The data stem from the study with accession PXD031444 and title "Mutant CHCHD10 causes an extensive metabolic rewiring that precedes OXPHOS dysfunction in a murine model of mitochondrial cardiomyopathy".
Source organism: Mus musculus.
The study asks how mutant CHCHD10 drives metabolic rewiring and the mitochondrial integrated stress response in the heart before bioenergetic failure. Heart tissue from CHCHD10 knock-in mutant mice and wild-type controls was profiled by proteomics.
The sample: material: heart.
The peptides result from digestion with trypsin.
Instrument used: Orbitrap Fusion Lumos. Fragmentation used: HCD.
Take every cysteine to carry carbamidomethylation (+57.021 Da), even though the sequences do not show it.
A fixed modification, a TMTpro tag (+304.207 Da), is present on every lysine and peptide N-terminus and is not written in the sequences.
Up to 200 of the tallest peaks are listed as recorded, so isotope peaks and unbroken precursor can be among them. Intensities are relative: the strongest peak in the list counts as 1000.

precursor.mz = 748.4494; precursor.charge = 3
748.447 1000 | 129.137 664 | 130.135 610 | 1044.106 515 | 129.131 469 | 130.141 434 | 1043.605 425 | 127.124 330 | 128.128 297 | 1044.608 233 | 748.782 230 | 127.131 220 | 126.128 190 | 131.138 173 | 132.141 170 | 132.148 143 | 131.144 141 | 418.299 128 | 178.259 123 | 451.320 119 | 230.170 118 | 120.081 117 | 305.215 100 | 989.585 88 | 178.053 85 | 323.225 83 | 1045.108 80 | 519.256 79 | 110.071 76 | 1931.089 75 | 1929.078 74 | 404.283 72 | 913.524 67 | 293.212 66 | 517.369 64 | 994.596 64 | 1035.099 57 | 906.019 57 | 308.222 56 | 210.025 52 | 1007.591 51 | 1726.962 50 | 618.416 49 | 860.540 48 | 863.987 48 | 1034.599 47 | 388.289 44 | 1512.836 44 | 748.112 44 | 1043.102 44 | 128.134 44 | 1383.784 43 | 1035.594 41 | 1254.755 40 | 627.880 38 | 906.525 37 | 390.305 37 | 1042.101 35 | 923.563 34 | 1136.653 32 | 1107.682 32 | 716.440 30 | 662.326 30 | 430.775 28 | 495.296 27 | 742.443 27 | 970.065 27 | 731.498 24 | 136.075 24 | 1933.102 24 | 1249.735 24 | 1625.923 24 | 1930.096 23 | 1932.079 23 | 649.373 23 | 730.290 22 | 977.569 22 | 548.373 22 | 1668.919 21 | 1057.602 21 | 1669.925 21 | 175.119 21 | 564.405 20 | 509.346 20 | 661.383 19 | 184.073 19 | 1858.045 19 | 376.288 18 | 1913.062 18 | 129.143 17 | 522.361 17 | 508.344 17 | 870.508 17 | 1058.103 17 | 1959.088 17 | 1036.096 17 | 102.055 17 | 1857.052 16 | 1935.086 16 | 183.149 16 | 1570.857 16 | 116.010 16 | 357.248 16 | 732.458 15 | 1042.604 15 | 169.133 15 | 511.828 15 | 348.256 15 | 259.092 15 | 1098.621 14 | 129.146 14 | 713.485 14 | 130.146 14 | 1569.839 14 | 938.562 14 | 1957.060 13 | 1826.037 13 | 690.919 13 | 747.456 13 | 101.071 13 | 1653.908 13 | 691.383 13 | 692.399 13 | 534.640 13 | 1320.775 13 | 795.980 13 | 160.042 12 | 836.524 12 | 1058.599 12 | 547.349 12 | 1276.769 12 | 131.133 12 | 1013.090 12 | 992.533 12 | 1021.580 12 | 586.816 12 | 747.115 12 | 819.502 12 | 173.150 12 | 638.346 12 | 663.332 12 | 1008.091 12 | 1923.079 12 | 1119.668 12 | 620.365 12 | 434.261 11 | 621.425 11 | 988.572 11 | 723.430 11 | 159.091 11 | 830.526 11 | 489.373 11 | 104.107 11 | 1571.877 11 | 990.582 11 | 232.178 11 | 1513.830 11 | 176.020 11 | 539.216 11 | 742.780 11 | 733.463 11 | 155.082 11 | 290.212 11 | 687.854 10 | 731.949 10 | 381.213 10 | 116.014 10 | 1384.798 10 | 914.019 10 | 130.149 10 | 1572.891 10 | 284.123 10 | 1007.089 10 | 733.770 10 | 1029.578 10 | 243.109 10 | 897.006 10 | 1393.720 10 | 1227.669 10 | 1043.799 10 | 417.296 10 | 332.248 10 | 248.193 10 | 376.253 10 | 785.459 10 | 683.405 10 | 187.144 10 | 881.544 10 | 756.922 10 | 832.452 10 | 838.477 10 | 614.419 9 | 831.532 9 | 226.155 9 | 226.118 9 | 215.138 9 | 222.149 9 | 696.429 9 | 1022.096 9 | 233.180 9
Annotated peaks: y1 (451.320) | y4 (836.524) | y5 (923.563) | y6 (994.596) | y7 (1107.682) | y8 (1254.755) | y8 2+ (627.880) | y9 (1383.784) | y9 2+ (692.399) | y10 (1512.836) | y10 2+ (756.922) | y11 (1625.923) | y12 (1726.962) | y12 2+ (863.987) | y13 (1826.037) | y13 2+ (913.524) | b1 (418.299) | b2 (517.369) | b3 (618.416) | b4 (731.498) | b5 (860.540) | b6 (989.585) | b7 (1136.653) | b8 (1249.735) | b9 (1320.775) | b13 2+ (897.006) | y4-NH3 (819.502) | y6-NH3 (977.569) | b4-H2O (713.485) | a1 (390.305) | a2 (489.373) | p-H2O 3+ (742.443) | p 3+ (748.447) | Q immonium (101.071) | E immonium (102.055) | F immonium (120.081) | intact tag (305.215) | tag reporter (126.128) | tag reporter (127.124) | tag reporter (127.131) | tag reporter (128.128) | tag reporter (128.134) | tag reporter (129.131) | tag reporter (129.137) | tag reporter (129.143) | tag reporter (129.146) | tag reporter (130.135) | tag reporter (130.141) | tag reporter (130.146) | tag reporter (131.133) | tag reporter (131.138) | tag reporter (131.144) | tag reporter (132.141) | tag reporter (132.148) | p-H2O 3+ M+1 (742.780) | p 3+ M+1 (748.782) | y13 2+ M+1 (914.019) | b6 M+1 (990.582) | y9 M+1 (1384.798) | y10 M+1 (1513.830)
Shortlist:
#1 LVTLEEFLASTQRK (prob. 99%)
Mods: only the fixed ones
Molecular formula: C89[13C]14H173N21[15N]4O29
Mass error: +3.6 ppm
Bonds covered: 11 of 13
From protein: Nucleobindin-1 (Nucb1, Q02819)
Residues: 310-323
Species: Mus musculus
Order taken from the database: T11-R13